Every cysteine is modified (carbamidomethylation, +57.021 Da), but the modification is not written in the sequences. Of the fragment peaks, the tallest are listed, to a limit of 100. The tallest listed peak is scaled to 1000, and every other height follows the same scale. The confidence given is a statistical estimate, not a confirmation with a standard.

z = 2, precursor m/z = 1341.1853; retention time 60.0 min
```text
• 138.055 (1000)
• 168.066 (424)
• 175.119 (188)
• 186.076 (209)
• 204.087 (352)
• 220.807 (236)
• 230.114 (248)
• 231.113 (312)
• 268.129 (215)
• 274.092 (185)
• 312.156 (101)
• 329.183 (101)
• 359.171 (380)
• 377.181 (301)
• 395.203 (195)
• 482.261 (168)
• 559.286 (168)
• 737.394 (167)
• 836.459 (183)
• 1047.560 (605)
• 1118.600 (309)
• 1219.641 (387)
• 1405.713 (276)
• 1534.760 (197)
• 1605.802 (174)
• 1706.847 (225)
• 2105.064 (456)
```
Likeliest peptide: FTQVTPTSLTAQ[Deamidated]WTAPNVQLTGYR, 99%
Modifications: deamidation on Q12; Precursor error: +2.4 ppm; Explained intensity: 63%; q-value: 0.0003; Source protein: Fibronectin (FN1, Q28377); Location: 1821-1844; Taxon: Equus caballus; Measured neutral mass: 2680.356 Da; Order not fixed by the main ion series: F1-Q3, V4-T5, P6-L9, P16-N17, Q19-T21, G22-Y23
Peak identities: [(175.12, "y1"), (230.11, "int TQ"), (231.11, "b2-H2O"), (329.18, "int TQV"), (359.17, "b3-H2O"), (377.18, "b3"), (395.20, "y3"), (559.29, "b5-H2O"), (737.39, "y6"), (836.46, "y7"), (1047.56, "y9"), (1118.60, "y10"), (1219.64, "y11"), (1405.71, "y12"), (1534.76, "y13"), (1605.80, "y14"), (1706.85, "y15"), (2105.06, "y19")]

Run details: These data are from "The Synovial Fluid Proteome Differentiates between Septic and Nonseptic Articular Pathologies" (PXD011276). The sample was prepared from Equus caballus. Sample conditions: material: synovial fluid; health: osteoarthritis; extract: ProteoMiner low-abundance protein enrichment, on-bead tryptic digest. Digestion protease: trypsin. Spectra from Q Exactive.